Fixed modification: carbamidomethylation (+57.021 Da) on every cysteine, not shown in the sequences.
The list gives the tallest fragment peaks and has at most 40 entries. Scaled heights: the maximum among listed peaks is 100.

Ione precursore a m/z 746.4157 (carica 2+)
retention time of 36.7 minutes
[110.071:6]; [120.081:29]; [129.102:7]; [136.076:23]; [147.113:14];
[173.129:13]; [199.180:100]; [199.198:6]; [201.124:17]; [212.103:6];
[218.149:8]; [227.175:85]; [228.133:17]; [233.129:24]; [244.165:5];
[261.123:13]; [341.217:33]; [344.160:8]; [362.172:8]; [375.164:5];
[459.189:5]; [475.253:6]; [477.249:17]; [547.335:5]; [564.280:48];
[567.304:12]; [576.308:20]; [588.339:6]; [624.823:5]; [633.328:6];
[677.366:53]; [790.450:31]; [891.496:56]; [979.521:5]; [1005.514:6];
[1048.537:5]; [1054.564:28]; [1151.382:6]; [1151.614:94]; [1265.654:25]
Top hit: LLNPYTILSCVAK
Confidence: 99%
Next best: -
Chemical formula: C68H114N16O19S
Calculated monoisotopic mass: 1490.8167 Da
Error: +0.1 ppm
Explained intensity: 90%
From protein: GPI-anchor transamidase component PIGU (PIGU, Q9H490)
Residues: 145-157
Species: Homo sapiens
Observed mass: 1490.817 Da
Order not fixed by the main ion series: C10-V11
Ions assigned: 199.180 is a(2), 1151.614 is y(10), 227.175 is b(2), 891.496 is y(8), 677.366 is y(6), 564.280 is y(5), 341.217 is b(3), 790.450 is y(7), 1054.564 is y(9), 1265.654 is y(11), 233.129 is PY-CO internal, 136.076 is imm(Y), 576.308 is y(10)(2+), 201.124 is y(2)-NH3, 477.249 is y(4), 228.133 is LN internal, 147.113 is y(1), 261.123 is PY internal, 567.304 is y(10)-H2O(2+), 362.172 is PYT internal, 218.149 is y(2), 344.160 is PYT-H2O internal, 129.102 is y(1)-H2O, 588.339 is PYTIL internal, 475.253 is PYTI internal, 212.103 is NP internal, 633.328 is y(11)(2+), 375.164 is NPY internal, 624.823 is y(11)-NH3(2+)

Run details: The sample under study is from Homo sapiens. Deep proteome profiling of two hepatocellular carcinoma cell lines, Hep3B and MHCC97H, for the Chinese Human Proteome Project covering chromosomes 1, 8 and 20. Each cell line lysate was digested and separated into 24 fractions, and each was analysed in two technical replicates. Recorded for this sample: run type: fraction series; strain: Hep3B; material: cells; health: hepatocellular carcinoma; method: Q Exactive, data-dependent LC-MS/MS; fraction: fraction 22. Peptides were fragmented with HCD.